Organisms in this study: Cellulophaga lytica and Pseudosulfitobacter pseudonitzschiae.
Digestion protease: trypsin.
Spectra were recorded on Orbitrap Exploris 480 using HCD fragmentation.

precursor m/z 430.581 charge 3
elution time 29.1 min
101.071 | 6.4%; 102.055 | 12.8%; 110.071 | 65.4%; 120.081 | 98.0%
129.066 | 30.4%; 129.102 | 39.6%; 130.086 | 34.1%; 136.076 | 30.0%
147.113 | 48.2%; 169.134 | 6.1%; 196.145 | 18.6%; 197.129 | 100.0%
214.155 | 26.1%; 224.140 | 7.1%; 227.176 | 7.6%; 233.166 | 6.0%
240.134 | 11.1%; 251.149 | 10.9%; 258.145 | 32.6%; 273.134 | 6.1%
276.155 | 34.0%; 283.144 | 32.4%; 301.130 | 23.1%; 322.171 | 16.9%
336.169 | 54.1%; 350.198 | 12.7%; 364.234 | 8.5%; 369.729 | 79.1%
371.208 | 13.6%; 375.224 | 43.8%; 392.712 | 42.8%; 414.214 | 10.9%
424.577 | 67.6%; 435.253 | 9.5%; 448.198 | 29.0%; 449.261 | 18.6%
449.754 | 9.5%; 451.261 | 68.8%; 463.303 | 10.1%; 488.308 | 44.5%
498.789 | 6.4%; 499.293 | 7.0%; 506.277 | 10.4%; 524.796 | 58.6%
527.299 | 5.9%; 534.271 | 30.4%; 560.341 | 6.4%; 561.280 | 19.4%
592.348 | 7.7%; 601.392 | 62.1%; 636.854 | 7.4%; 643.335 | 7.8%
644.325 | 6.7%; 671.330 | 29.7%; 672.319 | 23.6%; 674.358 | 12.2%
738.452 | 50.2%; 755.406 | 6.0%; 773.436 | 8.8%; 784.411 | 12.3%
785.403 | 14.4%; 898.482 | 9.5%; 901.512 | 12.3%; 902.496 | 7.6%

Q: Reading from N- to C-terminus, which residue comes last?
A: Lysine, symbol K.

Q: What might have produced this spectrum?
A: QIFYHLIVEK (firm, 99%)

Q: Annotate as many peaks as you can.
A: 101.07 = a1, 102.06 = imm(E), 110.07 = imm(H), 120.08 = imm(F), 129.10 = y1-18, 130.09 = y1-17, 136.08 = imm(Y), 147.11 = y1, 214.16 = a2, 224.14 = b2-18, 227.18 = internal-LI, 251.15 = internal-HL, 258.15 = y2-18, 273.13 = internal-YH-28, 276.16 = y2, 301.13 = internal-YH, 336.17 = b5-18^2+, 350.20 = y8^3+, 364.23 = internal-HLI, 369.73 = y6^2+, 371.21 = b3-18, 375.22 = y3, 392.71 = b6-18^2+, 414.21 = internal-YHL, 424.58 = p-18^3+, 448.20 = internal-FYH, 451.26 = y7^2+, 463.30 = internal-HLIV, 488.31 = y4, 498.79 = b8-18^2+, 499.29 = b8-18^2+ isotope, 524.80 = y8^2+, 527.30 = internal-YHLI, 534.27 = b4-18, 561.28 = internal-IFYH, 601.39 = y5, 671.33 = b5-18, 672.32 = b5-17, 738.45 = y6, 784.41 = b6-18, 785.40 = b6-17, 898.48 = b7-17, 901.51 = y7